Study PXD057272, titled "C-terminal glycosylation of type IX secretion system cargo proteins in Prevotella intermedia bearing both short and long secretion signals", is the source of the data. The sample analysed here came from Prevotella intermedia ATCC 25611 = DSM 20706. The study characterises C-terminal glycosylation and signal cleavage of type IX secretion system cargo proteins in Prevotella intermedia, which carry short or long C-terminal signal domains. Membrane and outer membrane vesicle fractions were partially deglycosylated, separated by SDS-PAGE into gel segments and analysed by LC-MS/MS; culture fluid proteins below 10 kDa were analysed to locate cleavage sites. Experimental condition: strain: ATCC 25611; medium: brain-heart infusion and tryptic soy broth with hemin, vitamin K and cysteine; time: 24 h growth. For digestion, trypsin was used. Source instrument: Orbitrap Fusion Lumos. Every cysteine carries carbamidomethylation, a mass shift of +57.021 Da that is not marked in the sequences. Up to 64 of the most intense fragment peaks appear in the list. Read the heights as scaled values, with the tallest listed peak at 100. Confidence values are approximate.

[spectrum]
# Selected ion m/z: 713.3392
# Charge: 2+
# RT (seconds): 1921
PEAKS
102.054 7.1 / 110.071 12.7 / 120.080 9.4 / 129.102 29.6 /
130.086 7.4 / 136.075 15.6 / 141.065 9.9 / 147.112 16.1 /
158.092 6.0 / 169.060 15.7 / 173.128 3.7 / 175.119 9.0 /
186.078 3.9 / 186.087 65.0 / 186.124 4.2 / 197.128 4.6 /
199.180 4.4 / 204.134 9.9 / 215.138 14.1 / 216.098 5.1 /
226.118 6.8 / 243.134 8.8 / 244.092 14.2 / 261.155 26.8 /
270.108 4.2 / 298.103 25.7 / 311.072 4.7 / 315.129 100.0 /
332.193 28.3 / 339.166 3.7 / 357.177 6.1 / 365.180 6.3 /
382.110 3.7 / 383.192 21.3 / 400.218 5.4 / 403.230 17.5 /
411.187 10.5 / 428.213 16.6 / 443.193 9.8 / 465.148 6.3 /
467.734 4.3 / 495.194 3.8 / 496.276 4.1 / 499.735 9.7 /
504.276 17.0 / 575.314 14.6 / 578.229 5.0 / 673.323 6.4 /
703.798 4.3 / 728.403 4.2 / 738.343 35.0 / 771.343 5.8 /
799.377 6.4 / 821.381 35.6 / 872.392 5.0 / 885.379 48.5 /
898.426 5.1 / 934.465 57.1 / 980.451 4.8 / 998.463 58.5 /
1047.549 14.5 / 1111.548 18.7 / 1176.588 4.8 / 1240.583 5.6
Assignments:
m/z 147.112: y1
m/z 204.134: y2
m/z 261.155: y3
m/z 332.193: y4
m/z 403.230: y5
m/z 504.276: y6
m/z 575.314: y7
m/z 738.343: y8
m/z 885.379: y9
m/z 443.193: y9²⁺
m/z 998.463: y10
m/z 499.735: y10²⁺
m/z 1111.548: y11
m/z 1240.583: y12
m/z 186.087: b2
m/z 315.129: b3
m/z 428.213: b4
m/z 129.102: y1-H2O
m/z 130.086: y1-NH3
m/z 186.124: y2-H2O
m/z 821.381: y9-CH4SO
m/z 934.465: y10-CH4SO
m/z 980.451: y10-H2O
m/z 467.734: y10-CH4SO²⁺
m/z 1047.549: y11-CH4SO
m/z 1176.588: y12-CH4SO
m/z 169.060: b2-NH3
m/z 298.103: b3-NH3
m/z 411.187: b4-NH3
m/z 158.092: a2
m/z 400.218: a4
m/z 215.138: internal-EI-CO
m/z 216.098: internal-NE-CO
m/z 243.134: internal-EI
m/z 244.092: internal-NE
m/z 311.072: internal-M(ox)M(diox)
m/z 339.166: internal-NEI-H2O
m/z 357.177: internal-NEI
m/z 382.110: internal-M(ox)M(diox)A
m/z 495.194: internal-LM(ox)M(diox)A
m/z 102.054: immonium E
Best hit: ANEILM(ox)M(diox)ATAAGGK
Estimated probability: 0.90
Elemental formula: C57H100N16O22S2
Theoretical neutral mass: 1424.6640 Da
Precursor error: -0.1 ppm
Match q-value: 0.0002
Neutral mass: 1424.664 Da
Residues whose order the peaks leave open: A1-N2